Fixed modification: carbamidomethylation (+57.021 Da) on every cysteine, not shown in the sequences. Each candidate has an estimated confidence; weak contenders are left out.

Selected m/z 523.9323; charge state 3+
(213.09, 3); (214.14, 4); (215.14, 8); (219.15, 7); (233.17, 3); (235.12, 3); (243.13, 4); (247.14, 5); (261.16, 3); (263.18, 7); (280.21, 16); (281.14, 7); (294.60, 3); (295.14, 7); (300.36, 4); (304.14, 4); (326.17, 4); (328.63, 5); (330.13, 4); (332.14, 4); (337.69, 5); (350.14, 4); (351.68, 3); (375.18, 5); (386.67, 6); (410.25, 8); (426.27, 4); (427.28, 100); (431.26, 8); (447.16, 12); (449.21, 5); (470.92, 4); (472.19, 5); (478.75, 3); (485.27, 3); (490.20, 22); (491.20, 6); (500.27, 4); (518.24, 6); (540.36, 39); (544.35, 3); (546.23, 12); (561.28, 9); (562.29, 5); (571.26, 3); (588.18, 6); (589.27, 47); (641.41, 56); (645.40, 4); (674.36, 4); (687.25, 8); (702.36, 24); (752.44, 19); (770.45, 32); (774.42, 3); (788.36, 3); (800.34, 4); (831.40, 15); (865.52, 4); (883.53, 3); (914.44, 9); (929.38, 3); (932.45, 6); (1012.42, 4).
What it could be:
- AS[Phospho]PHDVLETIFVR[Label:13C(6)] 99%
Precursor error: +3.5 ppm | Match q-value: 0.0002 | Organism: Homo sapiens | Observed mass: 1568.775 Da | Order not shown by the fragments: A1-D5, V12-R13
Ions assigned: 280.21: y2 | 427.28: y3 | 214.14: y3^2 | 540.36: y4 | 641.41: y5 | 770.45: y6 | 883.53: y7 | 588.18: b5 | 294.60: b5^2 | 687.25: b6 | 800.34: b7 | 929.38: b8 | 263.18: y2-NH3 | 410.25: y3-NH3 | 752.44: y6-H2O | 865.52: y7-H2O | 375.18: b4-H3PO4 | 490.20: b5-H3PO4 | 589.27: b6-H3PO4 | 295.14: b6-H3PO4^2 | 702.36: b7-H3PO4 | 351.68: b7-H3PO4^2 | 831.40: b8-H3PO4 | 932.45: b9-H3PO4 | 1012.42: b9-H2O | 215.14: int. TI | 219.15: int. FV-CO | 233.17: int. IF-CO | 235.12: int. PH | 243.13: int. LE | 247.14: int. FV | 261.16: int. IF | 350.14: int. PHD | 449.21: int. PHDV

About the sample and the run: The sample was obtained from Homo sapiens. Recorded for this sample: strain: Jurkat (CD22BBz CAR clone) co-incubated with NALM6; material: cells; time: 15 min co-incubation; extract: phosphopeptides (TiO2 and Fe-NTA enrichment); fraction: high pH fraction 6. Protein digestion was performed with trypsin. Acquisition details: instrument Q Exactive HF-X, fragmentation HCD.